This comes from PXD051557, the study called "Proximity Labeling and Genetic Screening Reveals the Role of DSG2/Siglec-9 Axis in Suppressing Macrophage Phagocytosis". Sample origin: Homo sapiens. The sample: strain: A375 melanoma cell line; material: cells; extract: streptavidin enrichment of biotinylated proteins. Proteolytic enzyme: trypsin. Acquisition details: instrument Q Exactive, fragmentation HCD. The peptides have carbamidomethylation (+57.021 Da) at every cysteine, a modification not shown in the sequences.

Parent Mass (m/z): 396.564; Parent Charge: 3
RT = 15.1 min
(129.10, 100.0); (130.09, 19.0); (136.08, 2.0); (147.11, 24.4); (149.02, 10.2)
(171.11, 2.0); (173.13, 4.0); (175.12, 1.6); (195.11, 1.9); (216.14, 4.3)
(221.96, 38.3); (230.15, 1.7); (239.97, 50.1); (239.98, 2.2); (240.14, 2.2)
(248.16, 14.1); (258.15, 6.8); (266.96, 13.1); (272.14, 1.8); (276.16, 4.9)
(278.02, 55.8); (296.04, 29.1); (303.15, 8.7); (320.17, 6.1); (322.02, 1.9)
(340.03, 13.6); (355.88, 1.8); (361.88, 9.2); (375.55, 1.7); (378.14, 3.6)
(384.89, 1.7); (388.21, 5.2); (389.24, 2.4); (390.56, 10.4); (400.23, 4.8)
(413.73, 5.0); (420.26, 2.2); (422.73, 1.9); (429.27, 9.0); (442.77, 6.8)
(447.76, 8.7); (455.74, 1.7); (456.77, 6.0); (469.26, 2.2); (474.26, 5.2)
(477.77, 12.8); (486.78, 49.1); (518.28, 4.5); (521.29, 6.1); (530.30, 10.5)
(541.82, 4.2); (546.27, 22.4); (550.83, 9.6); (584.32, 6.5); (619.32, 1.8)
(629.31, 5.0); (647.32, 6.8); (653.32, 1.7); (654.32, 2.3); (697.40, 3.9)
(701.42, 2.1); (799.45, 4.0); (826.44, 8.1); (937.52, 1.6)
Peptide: SKDRPSKLEK
ID confidence: 99%
Intensity explained: 45%; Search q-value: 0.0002; Protein match: Ankyrin repeat domain-containing protein 11 (ANKRD11, Q6UB99); Protein positions: 769-778; Order taken from the database: S6-K7
Labelled peaks: 129.10 -> y1-H2O; 486.78 -> y8(2+); 147.11 -> y1; 130.09 -> y1-NH3; 477.77 -> y8-H2O(2+); 390.56 -> precursor-H2O(3+); 550.83 -> y9(2+); 429.27 -> y7(2+); 447.76 -> b8-H2O(2+); 258.15 -> y2-H2O; 584.32 -> b5; 521.29 -> b9(2+); 456.77 -> b8(2+); 276.16 -> y2; 400.23 -> b7(2+); 216.14 -> b2; 541.82 -> y9-H2O(2+); 799.45 -> b7; 389.24 -> y3; 654.32 -> b6-NH3; 420.26 -> y7-H2O(2+); 701.42 -> y6